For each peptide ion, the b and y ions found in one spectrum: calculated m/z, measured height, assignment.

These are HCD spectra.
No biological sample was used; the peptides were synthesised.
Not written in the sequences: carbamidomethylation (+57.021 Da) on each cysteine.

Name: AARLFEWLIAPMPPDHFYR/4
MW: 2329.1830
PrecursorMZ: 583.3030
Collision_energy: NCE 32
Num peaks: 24
175.1190 2 y(1)
311.6584 1 y(4)++
387.1833 7 y(9)+++
417.6983 8 y(6)++
437.7321 6 b(7)++
466.2247 100 y(7)++
485.2507 2 y(3)
494.2742 7 b(8)++
531.7449 5 y(8)++
559.3351 3 b(5)
580.2713 13 y(9)++
615.7899 9 y(10)++
622.3096 8 y(4)
672.3319 1 y(11)++
688.3777 19 b(6)
737.3365 2 y(5)
834.3893 13 y(6)
874.4570 25 b(7)
931.4421 30 y(7)
987.5411 22 b(8)
1062.4825 3 y(8)
1100.6251 2 b(9)
1159.5353 3 y(9)
1171.6622 1 b(10)

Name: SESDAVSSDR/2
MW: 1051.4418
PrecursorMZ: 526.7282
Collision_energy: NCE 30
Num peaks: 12
175.1190 10 y(1)
217.0819 55 b(2)
304.1139 6 b(3)
377.1779 8 y(3)
419.1409 5 b(4)
464.2100 56 y(4)
490.1780 7 b(5)
563.2784 38 y(5)
589.2464 2 b(6)
634.3155 30 y(6)
749.3424 22 y(7)
836.3745 100 y(8)

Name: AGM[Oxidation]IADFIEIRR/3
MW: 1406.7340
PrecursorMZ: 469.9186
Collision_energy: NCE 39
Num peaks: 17
129.0659 9 b(2)
175.1190 41 y(1)
222.6557 23 y(3)++
276.1013 15 b(3)
287.1770 4 y(4)++
331.2201 3 y(2)
343.7190 8 y(5)++
417.2532 100 y(6)++
444.3041 8 y(3)
474.7667 20 y(7)++
510.2853 53 y(8)++
566.8273 37 y(9)++
573.3467 9 y(4)
686.4308 4 y(5)
833.4992 2 y(6)
948.5261 2 y(7)
1019.5632 2 y(8)

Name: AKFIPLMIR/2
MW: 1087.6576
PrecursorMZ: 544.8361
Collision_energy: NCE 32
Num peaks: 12
175.1190 8 y(1)
200.1394 29 b(2)
288.2030 2 y(2)
315.1938 3 y(5)++
347.2078 20 b(3)
419.2435 1 y(3)
460.2918 10 b(4)
509.3175 4 y(8)++
532.3276 2 y(4)
629.3803 100 y(5)
742.4644 27 y(6)
889.5328 71 y(7)

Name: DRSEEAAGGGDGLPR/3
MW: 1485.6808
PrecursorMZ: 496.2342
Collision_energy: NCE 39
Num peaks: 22
175.1190 18 y(1)
272.1353 7 b(2)
272.1717 59 y(2)
309.1299 1 b(5)++
344.6485 1 b(6)++
359.1674 2 b(3)
380.1670 1 b(7)++
385.2558 10 y(3)
442.2773 100 y(4)
488.2100 24 b(4)
500.2463 1 y(11)++
557.3042 24 y(5)
614.3256 21 y(6)
617.2526 92 b(5)
671.3471 24 y(7)
688.2897 77 b(6)
728.3686 67 y(8)
759.3268 14 b(7)
799.4057 11 y(9)
816.3483 7 b(8)
873.3697 2 b(9)
1102.4396 1 b(12)

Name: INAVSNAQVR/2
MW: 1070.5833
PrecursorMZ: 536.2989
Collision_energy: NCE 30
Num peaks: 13
175.1190 8 y(1)
228.1343 46 b(2)
274.1874 3 y(2)
299.1714 45 b(3)
387.2169 1 y(7)++
398.2398 3 b(4)
402.2459 4 y(3)
473.2831 6 y(4)
587.3260 14 y(5)
674.3580 100 y(6)
773.4265 37 y(7)
844.4636 48 y(8)
958.5065 16 y(9)

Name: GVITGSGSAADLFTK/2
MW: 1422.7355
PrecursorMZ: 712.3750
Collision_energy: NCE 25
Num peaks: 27
147.1128 8 y(1)
157.0972 15 b(2)
248.1605 16 y(2)
270.1812 34 b(3)
371.2289 35 b(4)
395.2289 18 y(3)
428.2504 7 b(5)
508.3130 13 y(4)
515.2824 6 b(6)
527.2642 2 y(11)++
572.3038 2 b(7)
577.7880 29 y(12)++
623.3399 8 y(5)
634.3301 36 y(13)++
683.8643 4 y(14)++
694.3770 24 y(6)
765.4141 17 y(7)
801.4101 2 b(10)
852.4462 19 y(8)
909.4677 53 y(9)
916.4371 2 b(11)
996.4996 34 y(10)
1029.5211 2 b(12)
1053.5211 100 y(11)
1154.5688 98 y(12)
1176.5895 5 b(13)
1267.6528 10 y(13)

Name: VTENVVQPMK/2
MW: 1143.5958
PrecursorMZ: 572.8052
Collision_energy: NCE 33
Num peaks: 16
147.1128 42 y(1)
201.1234 32 b(2)
278.1533 8 y(2)
330.1660 2 b(3)
375.2061 100 y(3)
444.2089 18 b(4)
503.2646 15 y(4)
523.2710 2 y(9)++
543.2773 12 b(5)
602.3331 43 y(5)
642.3457 1 b(6)
701.4014 19 y(6)
770.4043 3 b(7)
815.4444 41 y(7)
944.4870 43 y(8)
1045.5347 24 y(9)

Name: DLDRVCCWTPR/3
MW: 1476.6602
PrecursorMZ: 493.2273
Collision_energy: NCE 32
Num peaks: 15
175.1190 8 y(1)
229.1183 6 b(2)
250.6268 1 b(4)++
272.1717 13 y(2)
373.2194 18 y(3)
500.2463 7 b(4)
559.2987 19 y(4)
567.7684 17 y(8)++
599.3148 6 b(5)
625.2819 100 y(9)++
681.8239 4 y(10)++
719.3293 13 y(5)
759.3454 6 b(6)
879.3600 5 y(6)
919.3760 4 b(7)

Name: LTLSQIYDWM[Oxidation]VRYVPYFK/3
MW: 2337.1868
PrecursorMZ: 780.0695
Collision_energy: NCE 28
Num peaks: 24
147.1128 12 y(1)
215.1390 36 b(2)
294.1812 19 y(2)
328.2231 3 b(3)
415.2551 5 b(4)
543.3137 7 b(5)
554.2973 55 y(4)
609.8206 4 y(9)++
702.8603 17 y(10)++
760.3738 18 y(11)++
761.8898 3 b(12)++
816.4291 4 y(6)
841.9054 100 y(12)++
898.4474 59 y(13)++
962.4767 28 y(14)++
972.5302 5 y(7)
1005.9927 81 y(15)++
1062.5348 43 y(16)++
1071.5986 2 y(8)
1113.0586 10 y(17)++
1218.6340 2 y(9)
1404.7133 4 y(10)
1519.7402 3 y(11)
1682.8036 3 y(12)